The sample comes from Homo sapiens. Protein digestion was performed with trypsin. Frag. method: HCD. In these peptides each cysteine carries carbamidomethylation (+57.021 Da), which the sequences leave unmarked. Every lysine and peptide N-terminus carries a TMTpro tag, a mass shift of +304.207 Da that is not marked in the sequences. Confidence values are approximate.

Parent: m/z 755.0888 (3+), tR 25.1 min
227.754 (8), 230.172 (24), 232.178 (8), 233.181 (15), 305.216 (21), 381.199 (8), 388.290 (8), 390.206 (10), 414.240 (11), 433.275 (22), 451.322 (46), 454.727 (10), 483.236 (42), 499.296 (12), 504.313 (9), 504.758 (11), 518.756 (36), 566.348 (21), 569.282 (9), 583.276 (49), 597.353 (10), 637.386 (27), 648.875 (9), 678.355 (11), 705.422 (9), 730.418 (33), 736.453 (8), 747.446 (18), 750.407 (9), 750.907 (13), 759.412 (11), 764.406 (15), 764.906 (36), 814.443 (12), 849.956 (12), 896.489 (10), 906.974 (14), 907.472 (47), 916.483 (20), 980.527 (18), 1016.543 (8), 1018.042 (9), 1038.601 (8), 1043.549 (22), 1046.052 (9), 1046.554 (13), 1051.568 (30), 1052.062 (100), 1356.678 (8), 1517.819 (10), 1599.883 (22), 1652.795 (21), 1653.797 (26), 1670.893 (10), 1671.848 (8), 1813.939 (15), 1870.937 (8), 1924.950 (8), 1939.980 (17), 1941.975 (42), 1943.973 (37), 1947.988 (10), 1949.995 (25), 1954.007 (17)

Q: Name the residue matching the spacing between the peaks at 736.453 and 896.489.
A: For a gap of 160.036, the match is cysteine (C) with carbamidomethylation, with residue mass 160.031.

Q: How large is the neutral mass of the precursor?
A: First m/z − 1.00728, then × 3: 2262.245 Da.

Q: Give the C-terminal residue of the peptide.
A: Lysine, symbol K.

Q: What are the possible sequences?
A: QASRPPIQNACVADK (prob. 99%)

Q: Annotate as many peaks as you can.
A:
y1+: 451.322
y2+: 566.348
y3+: 637.386
y4+: 736.453
y5+: 896.489
b1+: 433.275
b2+: 504.313
b4+: 747.446
b9++: 648.875
b11++: 764.406
b14++: 906.974
y11-NH3++: 750.407
b4-NH3+: 730.418
b5-NH3++: 414.240
intact tag: 305.216
y11-NH3++ isotope: 750.907

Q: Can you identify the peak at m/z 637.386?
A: m/z: 637.386 | Ion: y3+ | Description: the last 3 residues (ADK), charge 1+